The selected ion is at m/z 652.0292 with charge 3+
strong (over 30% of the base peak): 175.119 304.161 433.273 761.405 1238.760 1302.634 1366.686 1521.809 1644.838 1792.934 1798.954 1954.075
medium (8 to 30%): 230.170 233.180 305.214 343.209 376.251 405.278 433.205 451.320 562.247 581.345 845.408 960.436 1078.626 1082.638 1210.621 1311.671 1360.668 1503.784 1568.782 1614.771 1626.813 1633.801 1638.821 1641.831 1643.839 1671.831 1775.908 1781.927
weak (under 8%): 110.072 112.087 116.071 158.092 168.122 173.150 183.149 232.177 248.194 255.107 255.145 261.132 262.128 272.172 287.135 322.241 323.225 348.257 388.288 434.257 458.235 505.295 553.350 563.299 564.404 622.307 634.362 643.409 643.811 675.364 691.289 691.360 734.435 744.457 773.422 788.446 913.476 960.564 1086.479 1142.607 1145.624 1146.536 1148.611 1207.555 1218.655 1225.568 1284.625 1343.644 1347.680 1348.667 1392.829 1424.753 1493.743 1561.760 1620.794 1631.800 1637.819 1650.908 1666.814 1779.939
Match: [TMTpro]-QPLTSK[TMTpro]EEEER
Match confidence: 99%
Runners-up: nothing close
Molecular formula: C71[13C]14H142N18[15N]4O29; Monoisotopic mass: 1953.0664 Da; Error: -0.3 ppm; Cleavages seen: 9 of 10; From protein: Sodium/calcium exchanger 1 isoform X1 (LOC103058548, A0A9F2R3S3); Residues: 61-71; Observed mass: 1953.066 Da; Residues whose order the peaks leave open: S5-K6
Interpreted peaks: 112.087 [imm(R-NH3)]; 158.092 [y1-NH3]; 175.119 [y1]; 287.135 [y2-NH3]; 304.161 [y2]; 305.214 [tag ion]; 405.278 [a1]; 433.205 [y3]; 433.273 [b1]; 562.247 [y4]; 643.409 [b3]; 691.289 [y5]; 744.457 [b4]; 761.405 [y10^2]; 960.564 [internal-PLTSK[TMTpro]E]; 1210.621 [y7]; 1311.671 [y8]; 1392.829 [b7]; 1424.753 [y9]; 1503.784 [y10-H2O]; 1521.809 [y10]; 1650.908 [b9]; 1954.075 [parent]

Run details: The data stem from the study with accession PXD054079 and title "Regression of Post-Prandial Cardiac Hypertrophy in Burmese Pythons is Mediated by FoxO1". The sample was sourced from Python bivittatus. Conditions of this sample: material: heart ventricle tissue; mixed: pooled feeding timepoints (TMT multiplex). The protease here was trypsin. MS instrument: Q Exactive HF-X. Processing: isotope clusters collapsed and converted to charge 1; other peaks left as measured.